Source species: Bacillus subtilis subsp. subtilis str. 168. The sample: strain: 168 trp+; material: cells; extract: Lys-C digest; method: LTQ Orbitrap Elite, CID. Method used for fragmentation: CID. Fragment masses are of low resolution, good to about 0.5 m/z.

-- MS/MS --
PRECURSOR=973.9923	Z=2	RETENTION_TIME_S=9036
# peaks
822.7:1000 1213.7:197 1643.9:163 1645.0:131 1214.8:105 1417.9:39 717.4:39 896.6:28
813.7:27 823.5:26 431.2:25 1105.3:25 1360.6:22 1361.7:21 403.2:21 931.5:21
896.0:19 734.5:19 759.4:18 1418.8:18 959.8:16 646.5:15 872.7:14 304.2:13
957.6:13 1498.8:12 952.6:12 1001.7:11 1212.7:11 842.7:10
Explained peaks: 646.5 -> y5; 759.4 -> y6 +L; 872.7 -> y7 +L; 1213.7 -> y10 +PDE; 1360.6 -> y11 +F; 1417.9 -> y12 +G; 1643.9 -> y14 +PE; 822.7 -> y14++; 734.5 -> b6; 717.4 -> b6-NH3; 1214.8 -> y10 isotope; 1361.7 -> y11 isotope; 1418.8 -> y12 isotope; 1645.0 -> y14 isotope
Proposed sequence: (+57.02)-VFPEGFPDELLQELEK - moderate, 80%
Observed mass: 1945.970 Da